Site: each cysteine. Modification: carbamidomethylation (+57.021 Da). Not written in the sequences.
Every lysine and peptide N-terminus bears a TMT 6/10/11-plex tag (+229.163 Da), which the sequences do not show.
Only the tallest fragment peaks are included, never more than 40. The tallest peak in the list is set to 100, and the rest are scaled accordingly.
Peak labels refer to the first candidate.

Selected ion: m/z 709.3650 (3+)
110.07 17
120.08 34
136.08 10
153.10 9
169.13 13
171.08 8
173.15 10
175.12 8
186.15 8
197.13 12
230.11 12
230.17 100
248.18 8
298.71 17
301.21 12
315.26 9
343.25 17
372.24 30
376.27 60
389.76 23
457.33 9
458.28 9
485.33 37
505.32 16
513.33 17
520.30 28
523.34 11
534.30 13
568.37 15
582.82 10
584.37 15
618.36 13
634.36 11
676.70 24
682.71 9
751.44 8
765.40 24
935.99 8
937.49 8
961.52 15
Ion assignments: intact tag (230.17) | b3++ (298.71) | a1 (315.26) | b1 (343.25) | y1 (376.27) | b5-H3PO4++ (389.76) | y2 (505.32) | b7-H3PO4++ (534.30) | b8-H3PO4++ (582.82) | y3 (634.36) | parent-H3PO4+++ (676.70) | y4 (765.40) | y6 (961.52)
Peptide: LPRLS[Phospho]CEPVMEEK
Conf.: confident, 99%
Modifications: phosphorylation on S5; Intensity explained: 47%; Observed mass: 2125.073 Da; Residues the ladder does not order: P2-R3, L4-E7, P8-V9

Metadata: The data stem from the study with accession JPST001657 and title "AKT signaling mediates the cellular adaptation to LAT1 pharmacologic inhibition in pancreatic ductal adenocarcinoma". Material from Homo sapiens was analysed. Proteins were cut into peptides with trypsin. These spectra were measured on Q Exactive.